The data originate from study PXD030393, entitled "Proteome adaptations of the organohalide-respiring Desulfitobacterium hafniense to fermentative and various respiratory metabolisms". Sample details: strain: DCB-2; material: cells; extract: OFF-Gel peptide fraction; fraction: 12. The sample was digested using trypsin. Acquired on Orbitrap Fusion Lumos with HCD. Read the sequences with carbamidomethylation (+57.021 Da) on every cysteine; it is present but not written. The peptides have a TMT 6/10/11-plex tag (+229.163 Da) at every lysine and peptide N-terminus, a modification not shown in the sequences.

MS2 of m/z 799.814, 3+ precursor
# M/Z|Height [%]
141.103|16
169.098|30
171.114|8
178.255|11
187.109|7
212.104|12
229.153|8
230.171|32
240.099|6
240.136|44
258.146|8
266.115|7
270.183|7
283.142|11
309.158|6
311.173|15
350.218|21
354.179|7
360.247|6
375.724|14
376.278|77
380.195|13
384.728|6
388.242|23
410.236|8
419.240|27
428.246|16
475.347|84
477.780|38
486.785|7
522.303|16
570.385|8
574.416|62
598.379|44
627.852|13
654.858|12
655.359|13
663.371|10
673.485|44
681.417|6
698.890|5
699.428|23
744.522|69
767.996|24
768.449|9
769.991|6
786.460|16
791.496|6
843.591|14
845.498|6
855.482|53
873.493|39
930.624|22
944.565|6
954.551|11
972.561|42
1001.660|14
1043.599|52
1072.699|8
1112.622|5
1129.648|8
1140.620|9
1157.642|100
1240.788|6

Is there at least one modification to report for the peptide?
No modification to report.

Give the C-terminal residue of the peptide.
Lysine (K).

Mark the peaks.
376.278	y1 +K
475.347	y2 +V
574.416	y3 +V
673.485	y4 +V
744.522	y5 +A
843.591	y6 +V
930.624	y7 +S
1001.660	y8 +A
1072.699	y9 +A
1240.788	y11 +PA
388.242	b2 +GT
598.379	b4 +PL
699.428	b5 +T
786.460	b6 +S
873.493	b7 +S
972.561	b8 +V
1043.599	b9 +A
1157.642	b10 +N
681.417	b5-H2O
768.449	b6-H2O
855.482	b7-H2O
954.551	b8-H2O
1140.620	b10-NH3
360.247	a2
570.385	a4
845.498	a7
944.565	a8
1129.648	a10
141.103	int PA-CO
169.098	int PA
171.114	int VA
187.109	int SV
212.104	int NP
240.136	int PAA
258.146	int SVA
270.183	int VAV
283.142	int ANP
311.173	int PAAA
354.179	int ANPA
230.171	whole tag

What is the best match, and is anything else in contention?
GTPLTSSVANPAAASVAVVVK
Probability correct: 99%

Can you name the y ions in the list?
y1, y2, y3, y4, y5, y6, y7, y8, y9 and y11.

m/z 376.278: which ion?
Identity of m/z 376.278: y1 - the last residue (K), charge 1+.